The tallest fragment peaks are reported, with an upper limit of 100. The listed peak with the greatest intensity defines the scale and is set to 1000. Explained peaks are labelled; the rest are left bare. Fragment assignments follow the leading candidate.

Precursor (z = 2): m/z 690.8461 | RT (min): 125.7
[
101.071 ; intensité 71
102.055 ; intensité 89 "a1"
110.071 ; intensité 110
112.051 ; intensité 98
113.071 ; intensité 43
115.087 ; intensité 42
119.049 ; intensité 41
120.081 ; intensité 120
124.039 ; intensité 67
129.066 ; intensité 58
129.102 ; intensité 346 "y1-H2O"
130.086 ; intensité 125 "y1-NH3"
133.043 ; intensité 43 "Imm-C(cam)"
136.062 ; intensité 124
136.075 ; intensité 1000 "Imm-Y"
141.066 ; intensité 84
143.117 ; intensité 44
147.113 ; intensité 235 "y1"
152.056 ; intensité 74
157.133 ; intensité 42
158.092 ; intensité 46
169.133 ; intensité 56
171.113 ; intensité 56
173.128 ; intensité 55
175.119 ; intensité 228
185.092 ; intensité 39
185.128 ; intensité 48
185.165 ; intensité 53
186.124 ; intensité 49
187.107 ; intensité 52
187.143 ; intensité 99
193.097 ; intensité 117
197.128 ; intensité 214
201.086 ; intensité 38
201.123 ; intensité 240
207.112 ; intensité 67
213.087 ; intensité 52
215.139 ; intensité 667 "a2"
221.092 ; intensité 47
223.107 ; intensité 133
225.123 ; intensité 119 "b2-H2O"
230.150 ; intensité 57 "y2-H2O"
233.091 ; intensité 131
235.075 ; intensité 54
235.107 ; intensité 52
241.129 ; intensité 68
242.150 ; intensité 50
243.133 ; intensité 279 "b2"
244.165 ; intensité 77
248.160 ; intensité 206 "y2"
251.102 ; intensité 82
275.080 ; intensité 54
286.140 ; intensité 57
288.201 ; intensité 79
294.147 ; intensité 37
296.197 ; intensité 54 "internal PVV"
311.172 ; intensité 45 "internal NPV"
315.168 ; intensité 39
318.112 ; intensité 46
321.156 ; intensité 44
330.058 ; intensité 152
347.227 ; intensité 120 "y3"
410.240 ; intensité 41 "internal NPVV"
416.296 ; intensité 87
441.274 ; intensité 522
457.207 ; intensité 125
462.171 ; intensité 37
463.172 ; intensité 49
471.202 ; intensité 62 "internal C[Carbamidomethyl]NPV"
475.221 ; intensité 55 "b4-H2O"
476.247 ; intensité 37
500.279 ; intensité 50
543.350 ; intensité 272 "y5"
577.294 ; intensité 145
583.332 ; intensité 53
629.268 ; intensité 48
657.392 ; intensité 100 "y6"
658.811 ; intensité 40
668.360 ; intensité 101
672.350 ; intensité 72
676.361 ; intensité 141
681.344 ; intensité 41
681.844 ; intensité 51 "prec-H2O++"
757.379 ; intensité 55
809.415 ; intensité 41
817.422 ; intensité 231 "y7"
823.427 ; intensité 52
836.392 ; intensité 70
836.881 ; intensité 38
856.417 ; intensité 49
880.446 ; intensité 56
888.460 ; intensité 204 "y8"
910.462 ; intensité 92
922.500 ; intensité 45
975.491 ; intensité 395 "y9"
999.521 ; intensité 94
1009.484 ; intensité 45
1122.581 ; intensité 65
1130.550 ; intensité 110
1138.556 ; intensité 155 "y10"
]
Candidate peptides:
  ELYSAC[Carbamidomethyl]NPVVTK [very high, 99%]
Calculated monoisotopic mass: 1379.6755 Da
Bonds covered: 9 of 11
Protein match: Heat shock 70 kDa protein 4a (hspa4a, Q7ZU46)
Observed mass: 1379.678 Da
Order not shown by the fragments: E1-L2, P8-V9

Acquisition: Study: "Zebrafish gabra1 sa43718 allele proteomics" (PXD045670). Organism(s): Danio rerio. Proteomics of whole brain homogenates from zebrafish larvae carrying the gabra1 sa43718 nonsense allele compared with wildtype siblings. Pools of nine brains per genotype with two biological replicates were analysed to find proteins with abnormal expression after loss of gabra1 function. Recorded for this sample: material: whole brain homogenate. Digested with trypsin. The experiment used Q Exactive as its mass spectrometer.